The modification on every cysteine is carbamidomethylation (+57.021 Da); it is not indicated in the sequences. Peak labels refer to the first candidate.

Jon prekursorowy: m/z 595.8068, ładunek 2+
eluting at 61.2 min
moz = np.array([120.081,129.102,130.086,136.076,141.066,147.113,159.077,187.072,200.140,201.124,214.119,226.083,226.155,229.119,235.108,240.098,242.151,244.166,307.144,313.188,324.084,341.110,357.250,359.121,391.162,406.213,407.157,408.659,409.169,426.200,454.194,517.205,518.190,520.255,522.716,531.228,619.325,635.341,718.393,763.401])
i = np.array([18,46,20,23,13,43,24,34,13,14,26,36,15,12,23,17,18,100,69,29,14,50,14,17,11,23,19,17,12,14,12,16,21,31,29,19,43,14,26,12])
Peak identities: 147.113 is y1, 244.166 is y2, 357.250 is y3, 635.341 is y5, 763.401 is y6, 187.072 is b2, 129.102 is y1-18, 130.086 is y1-17, 226.155 is y2-18, 159.077 is a2, 407.157 is QYD internal, 136.076 is imm(Y)
Candidate peptides:
  GEIQQYDIPK 0.99
Elemental formula: C53H83N13O18
Calculated monoisotopic mass: 1189.5979 Da
Cleavages seen: 6 of 9
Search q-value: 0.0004
Source protein: ABC transporter, ATP-binding protein (HMPREF0397_1264, D5RDH9)
Position in protein: 211-220
Measured neutral mass: 1189.599 Da
Likely co-fragmented peptide: ENDLVVNVCK [z=2] - 307.144 is y2, 359.121 is b3, 406.213 is y3, 520.255 is y4, 619.325 is y5, 718.393 is y6

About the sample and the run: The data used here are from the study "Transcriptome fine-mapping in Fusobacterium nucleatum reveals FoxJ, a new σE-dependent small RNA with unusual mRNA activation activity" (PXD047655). Taxon: Fusobacterium nucleatum subsp. nucleatum ATCC 23726. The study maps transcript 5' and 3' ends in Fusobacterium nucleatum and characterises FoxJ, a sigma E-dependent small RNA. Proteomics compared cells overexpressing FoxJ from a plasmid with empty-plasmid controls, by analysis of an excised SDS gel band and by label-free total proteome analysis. Sample conditions: strain: ATCC 23726; material: cells; genome: NZ_CP028109.1. Proteins were digested with trypsin. These are HCD spectra acquired on Orbitrap Fusion.